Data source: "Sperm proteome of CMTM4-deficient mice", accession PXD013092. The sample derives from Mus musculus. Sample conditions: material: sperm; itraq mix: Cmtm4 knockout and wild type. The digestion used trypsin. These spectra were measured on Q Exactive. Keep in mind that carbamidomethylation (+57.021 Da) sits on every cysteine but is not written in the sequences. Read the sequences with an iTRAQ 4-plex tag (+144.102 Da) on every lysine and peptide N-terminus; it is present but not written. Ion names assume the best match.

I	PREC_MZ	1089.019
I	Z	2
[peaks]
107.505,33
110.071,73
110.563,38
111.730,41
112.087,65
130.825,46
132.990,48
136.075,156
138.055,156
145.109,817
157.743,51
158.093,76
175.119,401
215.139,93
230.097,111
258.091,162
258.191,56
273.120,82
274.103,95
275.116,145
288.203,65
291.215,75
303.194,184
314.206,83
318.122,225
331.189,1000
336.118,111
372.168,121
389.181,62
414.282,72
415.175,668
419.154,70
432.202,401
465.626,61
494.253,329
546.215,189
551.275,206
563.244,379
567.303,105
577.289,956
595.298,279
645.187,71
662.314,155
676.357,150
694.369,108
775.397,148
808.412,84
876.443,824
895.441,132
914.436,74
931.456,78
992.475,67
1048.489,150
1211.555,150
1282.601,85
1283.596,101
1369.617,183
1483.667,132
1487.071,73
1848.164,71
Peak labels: y1 175.119; y3 432.202; y4 563.244; y5 662.314; y6 775.397; y7 876.443; y9 1048.489; y10 1211.555; y11 1282.601; y12 1369.617; y13 1483.667; b1 331.189; b2 494.253; b3 595.298; b4 694.369; b5 808.412; b6 895.441; y1-NH3 158.093; y2-NH3 318.122; y3-NH3 415.175; y4-NH3 546.215; b3-H2O 577.289; b4-H2O 676.357; b10-H2O 1283.596; a1 303.194; a3 567.303; internal TI 215.139; internal PC-CO 230.097; internal PC 258.091; internal NSA 273.120; internal GDT 274.103; internal TIV 314.206; internal YGD 336.118; imm. R-NH3 112.087; imm. Y 136.075; whole tag 145.109
Putative peptide: WYTVNSAYGDTIVMPCR (99%)
Modified residues: only the fixed ones; Theoretical neutral mass: 2176.0203 Da; Matched intensity: 83%; Bond coverage: 14 of 16; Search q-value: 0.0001; From protein: CD166 antigen (Alcam, Q61490); Protein's organism: Mus musculus; Order not shown by the fragments: G9-D10, P15-C16